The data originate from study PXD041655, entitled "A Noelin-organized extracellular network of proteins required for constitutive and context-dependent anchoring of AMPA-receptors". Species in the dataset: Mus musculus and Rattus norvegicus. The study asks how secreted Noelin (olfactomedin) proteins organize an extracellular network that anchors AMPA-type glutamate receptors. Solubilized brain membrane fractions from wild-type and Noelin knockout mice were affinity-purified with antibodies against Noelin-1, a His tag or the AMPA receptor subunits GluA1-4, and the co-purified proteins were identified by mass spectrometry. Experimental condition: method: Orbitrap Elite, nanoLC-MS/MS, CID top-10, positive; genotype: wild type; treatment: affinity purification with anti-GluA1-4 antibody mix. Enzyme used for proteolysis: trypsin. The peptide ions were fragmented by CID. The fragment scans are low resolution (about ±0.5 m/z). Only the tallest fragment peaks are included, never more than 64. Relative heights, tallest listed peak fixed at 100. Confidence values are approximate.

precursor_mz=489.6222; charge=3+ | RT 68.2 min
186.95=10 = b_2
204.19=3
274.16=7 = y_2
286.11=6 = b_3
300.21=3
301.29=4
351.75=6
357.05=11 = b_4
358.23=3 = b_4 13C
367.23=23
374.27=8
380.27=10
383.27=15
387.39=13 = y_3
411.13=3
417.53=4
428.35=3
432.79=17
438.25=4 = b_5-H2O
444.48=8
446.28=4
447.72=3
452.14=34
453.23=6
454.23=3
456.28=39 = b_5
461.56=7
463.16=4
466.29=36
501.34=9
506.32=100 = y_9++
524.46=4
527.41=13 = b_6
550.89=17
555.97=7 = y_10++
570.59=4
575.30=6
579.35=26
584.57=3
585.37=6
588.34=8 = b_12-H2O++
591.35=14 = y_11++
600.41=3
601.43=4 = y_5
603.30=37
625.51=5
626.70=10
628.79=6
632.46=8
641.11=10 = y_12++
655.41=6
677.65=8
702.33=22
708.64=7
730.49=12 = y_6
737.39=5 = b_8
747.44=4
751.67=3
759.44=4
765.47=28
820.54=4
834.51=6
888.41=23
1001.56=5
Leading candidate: ADVAVAPLT(fo)ITLVR
P(correct): 0.35
Neutral mass: 1465.845 Da